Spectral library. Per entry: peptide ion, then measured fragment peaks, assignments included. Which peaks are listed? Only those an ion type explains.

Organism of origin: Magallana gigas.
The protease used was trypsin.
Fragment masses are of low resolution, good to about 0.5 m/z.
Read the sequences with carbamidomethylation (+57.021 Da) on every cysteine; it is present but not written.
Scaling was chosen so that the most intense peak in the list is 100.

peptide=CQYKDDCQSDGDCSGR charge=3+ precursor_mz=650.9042
289.14  22 (b2) / 319.21  12 (y3) / 452.24  20 (b3) / 479.20  65 (y4) / 480.14  14 (y4 M+1) / 485.73  20 (b7^2) / 549.71  65 (b8^2) / 571.11  17 (y10^2) /
584.40  39 (b9-H2O^2) / 593.34  38 (b9^2) / 594.19  28 (y5) / 628.92  17 (y11^2) / 736.91  30 (b12^2) / 750.43  30 (y13^2) / 766.26  69 (y7) / 767.29  26 (y7 M+1) /
810.30  20 (b6) / 831.96  92 (y14^2) / 853.31  100 (y8) / 854.28  30 (y8 M+1) / 970.30  17 (b7)
Confidence in the match: firm

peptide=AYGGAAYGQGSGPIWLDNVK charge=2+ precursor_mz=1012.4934
420.23  11 (b5) / 475.33  18 (y4) / 491.30  18 (b6) / 588.39  32 (y5) / 636.33  19 (b7-H2O) / 654.35  28 (b7) / 767.73  20 (y14^2) / 774.50  93 (y6) /
775.54  34 (y6 M+1) / 821.50  17 (b9-H2O) / 839.43  28 (b9) / 840.49  14 (b9 M+1) / 878.45  12 (b10-H2O) / 887.60  12 (y7) / 895.74  58 (y18^2) / 983.38  24 (b11) /
984.58  44 (y8) / 985.67  22 (y8 M+1) / 1003.45  15 (prec-H2O^2) / 1041.61  66 (y9) / 1042.60  42 (y9 M+1) / 1128.66  25 (y10) / 1129.67  21 (y10 M+1) / 1185.64  83 (y11) /
1186.68  57 (y11 M+1) / 1232.65  16 (b14-H2O) / 1250.70  42 (b14) / 1251.86  34 (b14 M+1) / 1296.74  15 (y12-NH3) / 1297.79  11 (y12-NH3 M+1) / 1313.70  12 (y12) / 1370.76  100 (y13) /
1371.71  60 (y13 M+1) / 1436.77  17 (b15) / 1437.73  12 (b15 M+1) / 1533.84  45 (y14) / 1534.85  33 (y14 M+1) / 1549.76  12 (b16) / 1604.94  17 (y15) / 1605.92  11 (y15 M+1)
Confidence in the match: firm

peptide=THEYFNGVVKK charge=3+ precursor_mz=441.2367
239.20  35 (b2) / 350.20  25 (b3-H2O) / 368.43  73 (b3) / 374.42  66 (y3) / 425.49  78 (b7^2) / 473.46  36 (y4) / 524.57  39 (b9^2) / 530.39  66 (y5) /
531.30  84 (b4) / 542.49  100 (y9^2) / 678.31  31 (b5)
Confidence in the match: firm